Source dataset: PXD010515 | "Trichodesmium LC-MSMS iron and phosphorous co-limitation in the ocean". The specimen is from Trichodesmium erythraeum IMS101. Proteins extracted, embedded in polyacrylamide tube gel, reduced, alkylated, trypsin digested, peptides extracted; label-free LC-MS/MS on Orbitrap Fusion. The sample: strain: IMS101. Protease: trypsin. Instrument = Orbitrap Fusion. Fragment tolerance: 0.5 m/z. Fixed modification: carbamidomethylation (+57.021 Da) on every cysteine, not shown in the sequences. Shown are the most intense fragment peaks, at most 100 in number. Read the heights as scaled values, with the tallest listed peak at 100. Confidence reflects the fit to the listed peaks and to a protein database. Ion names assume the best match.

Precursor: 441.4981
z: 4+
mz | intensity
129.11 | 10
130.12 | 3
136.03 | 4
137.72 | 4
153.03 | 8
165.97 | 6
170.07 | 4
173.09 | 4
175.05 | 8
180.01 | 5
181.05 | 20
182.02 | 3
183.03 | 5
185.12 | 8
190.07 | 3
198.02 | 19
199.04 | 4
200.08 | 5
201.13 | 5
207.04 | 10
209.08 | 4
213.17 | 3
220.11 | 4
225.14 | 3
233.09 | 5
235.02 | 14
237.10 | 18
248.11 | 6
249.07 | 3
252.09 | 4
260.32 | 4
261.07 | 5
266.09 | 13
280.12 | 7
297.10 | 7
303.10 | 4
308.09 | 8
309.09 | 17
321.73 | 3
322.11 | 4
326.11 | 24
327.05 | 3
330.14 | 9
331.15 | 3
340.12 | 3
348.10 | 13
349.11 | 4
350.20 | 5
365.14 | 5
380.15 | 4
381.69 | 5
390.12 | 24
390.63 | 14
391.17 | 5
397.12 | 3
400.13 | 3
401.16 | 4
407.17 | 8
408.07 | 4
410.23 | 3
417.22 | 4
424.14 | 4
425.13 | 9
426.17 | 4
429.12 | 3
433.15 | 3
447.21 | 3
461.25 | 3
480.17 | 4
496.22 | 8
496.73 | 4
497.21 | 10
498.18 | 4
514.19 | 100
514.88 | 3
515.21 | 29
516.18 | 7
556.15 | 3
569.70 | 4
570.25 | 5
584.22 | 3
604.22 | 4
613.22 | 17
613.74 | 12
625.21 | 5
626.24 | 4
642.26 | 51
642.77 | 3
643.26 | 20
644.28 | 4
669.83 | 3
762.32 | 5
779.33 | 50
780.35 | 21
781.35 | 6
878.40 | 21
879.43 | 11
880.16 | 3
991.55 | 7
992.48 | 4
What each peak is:
514.19  y4
235.02  b2
348.10  b3
497.21  y4-NH3
207.04  a2
330.14  b3-H2O
496.22  y4-H2O
407.17  y7++
175.05  y1
498.18  y4-NH3 isotope
Rank 1: YAIAVNSGSSGLEIILR (90%)
Elemental formula: C78H131N21O25
Monoisotopic mass: 1761.9625 Da
Precursor mass error: +0.5 ppm
Explained intensity: 21%
Bonds covered: 5 of 16
Source protein: DegT/DnrJ/EryC1/StrS aminotransferase (Tery_4955, Q10V55)
Species: Trichodesmium erythraeum
Observed mass: 1761.963 Da